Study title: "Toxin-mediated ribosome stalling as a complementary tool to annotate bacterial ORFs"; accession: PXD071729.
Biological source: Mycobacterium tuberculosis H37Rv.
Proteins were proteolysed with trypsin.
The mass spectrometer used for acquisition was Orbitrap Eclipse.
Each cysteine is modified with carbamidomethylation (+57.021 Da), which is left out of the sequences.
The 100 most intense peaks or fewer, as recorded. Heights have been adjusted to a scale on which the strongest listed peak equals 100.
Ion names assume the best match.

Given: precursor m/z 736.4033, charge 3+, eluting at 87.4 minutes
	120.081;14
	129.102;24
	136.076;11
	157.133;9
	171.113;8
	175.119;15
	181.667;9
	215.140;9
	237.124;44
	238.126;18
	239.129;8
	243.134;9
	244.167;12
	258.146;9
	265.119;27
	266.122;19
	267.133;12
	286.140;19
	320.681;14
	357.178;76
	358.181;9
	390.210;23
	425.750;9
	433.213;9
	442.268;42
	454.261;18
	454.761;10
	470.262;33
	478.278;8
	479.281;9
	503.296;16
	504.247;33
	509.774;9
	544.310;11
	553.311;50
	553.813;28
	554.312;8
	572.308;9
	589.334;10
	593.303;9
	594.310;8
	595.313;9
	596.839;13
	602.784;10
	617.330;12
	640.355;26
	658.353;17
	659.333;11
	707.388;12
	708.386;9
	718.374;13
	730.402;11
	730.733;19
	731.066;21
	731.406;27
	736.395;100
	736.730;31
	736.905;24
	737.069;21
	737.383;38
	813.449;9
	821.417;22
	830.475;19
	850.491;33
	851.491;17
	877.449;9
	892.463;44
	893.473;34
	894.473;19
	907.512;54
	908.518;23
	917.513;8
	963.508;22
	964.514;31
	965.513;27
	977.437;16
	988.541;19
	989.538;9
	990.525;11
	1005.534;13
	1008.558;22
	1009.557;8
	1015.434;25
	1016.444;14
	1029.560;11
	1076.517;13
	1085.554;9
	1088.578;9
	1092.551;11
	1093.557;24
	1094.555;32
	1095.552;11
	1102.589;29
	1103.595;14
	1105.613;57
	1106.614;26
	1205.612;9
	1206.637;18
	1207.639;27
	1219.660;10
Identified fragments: y1 +R at 175.119, y4 +GGT at 390.210, y5 +I at 503.296, y6 +H at 640.355, y6(2+) at 320.681, y8 +PI at 850.491, y8(2+) at 425.750, y9 +G at 907.512, y9(2+) at 454.261, y10 +T at 1008.558, y11 +P at 1105.613, y11(2+) at 553.311, y12 +N at 1219.660, y19(2+) at 990.525, b7 at 830.475, b8 +S at 917.513, b9 +A at 988.541, b10 +N at 1102.589, y11-17 at 1088.578, y11-18(2+) at 544.310, b7-17 at 813.449, b10-17 at 1085.554, prec-18(3+) at 730.402, prec-17(3+) at 730.733, int(VSA) at 258.146, int(NLE) at 357.178, int(NLEF) at 504.247, F immonium at 120.081, int(NLE) 13C at 358.181, y9(2+) 13C at 454.761, y11(2+) 13C at 553.813, y11(2+) 13C2 at 554.312, prec-17(3+) 13C at 731.066, prec-17(3+) 13C2 at 731.406, y8 13C at 851.491, y9 13C at 908.518, b9 13C at 989.538, y10 13C at 1009.557, b10 13C at 1103.595, y11 13C at 1106.614
Suggested sequence: KVNLEFVSANPTGPIHIGGTR
Certainty: 0.99
Could also be: none found
Modifications: none | Bond coverage: 12 of 20 | Species: Mycobacterium tuberculosis
Probable co-eluting peptide: TPERDGYSAVQLAYGEISPR (3+, m/z 737.04): y6 at 658.353, y7 at 821.417, b9 at 977.437, y9 at 1005.534